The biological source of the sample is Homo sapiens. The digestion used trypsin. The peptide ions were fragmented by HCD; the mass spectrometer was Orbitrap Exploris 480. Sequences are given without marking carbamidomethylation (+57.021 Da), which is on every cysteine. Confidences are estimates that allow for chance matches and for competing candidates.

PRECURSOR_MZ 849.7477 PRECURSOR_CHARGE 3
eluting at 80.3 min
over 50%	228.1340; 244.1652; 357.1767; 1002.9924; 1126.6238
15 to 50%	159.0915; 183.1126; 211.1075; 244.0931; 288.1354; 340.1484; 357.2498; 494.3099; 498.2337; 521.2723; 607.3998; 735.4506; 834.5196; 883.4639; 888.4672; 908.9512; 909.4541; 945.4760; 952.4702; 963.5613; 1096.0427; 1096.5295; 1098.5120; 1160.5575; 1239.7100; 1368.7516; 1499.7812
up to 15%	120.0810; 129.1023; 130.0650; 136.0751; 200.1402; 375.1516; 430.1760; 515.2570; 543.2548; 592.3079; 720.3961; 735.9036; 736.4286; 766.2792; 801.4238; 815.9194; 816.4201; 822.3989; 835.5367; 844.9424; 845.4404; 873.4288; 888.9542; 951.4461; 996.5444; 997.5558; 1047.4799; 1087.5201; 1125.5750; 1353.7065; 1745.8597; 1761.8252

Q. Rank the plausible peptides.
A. LNEWTSADMMELYEVQLHLPK [0.99]

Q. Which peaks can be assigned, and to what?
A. 129.1023 is y1-H2O, 136.0751 is imm(Y), 159.0915 is imm(W), 200.1402 is a2, 211.1075 is b2-NH3, 228.1340 is b2, 244.0931 is int(NE), 244.1652 is y2, 288.1354 is int(WT), 340.1484 is b3-NH3, 357.1767 is b3, 357.2498 is y3, 375.1516 is int(TSAD), 494.3099 is y4, 543.2548 is b4, 735.4506 is y6, 815.9194 is y13++, 816.4201 is y13++ iso1, 834.5196 is y7, 873.4288 is y14++, 908.9512 is y15++, 909.4541 is y15++ iso1, 952.4702 is y16++, 963.5613 is y8, 1002.9924 is y17++, 1087.5201 is y18-NH3++, 1126.6238 is y9, 1160.5575 is y19++, 1239.7100 is y10, 1368.7516 is y11, 1499.7812 is y12, 1745.8597 is y14

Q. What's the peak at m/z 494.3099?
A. Peak at m/z 494.3099, assigned y4: the last 4 residues (HLPK), charge 1+.

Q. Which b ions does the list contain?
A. b2, b3 and b4.

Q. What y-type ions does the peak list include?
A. y2, y3, y4, y6, y7, y8, y9, y10, y11, y12, y13, y14, y15, y16, y17 and y19.

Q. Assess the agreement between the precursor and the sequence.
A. The error is +1.1 ppm, given a calculated m/z of 849.7468.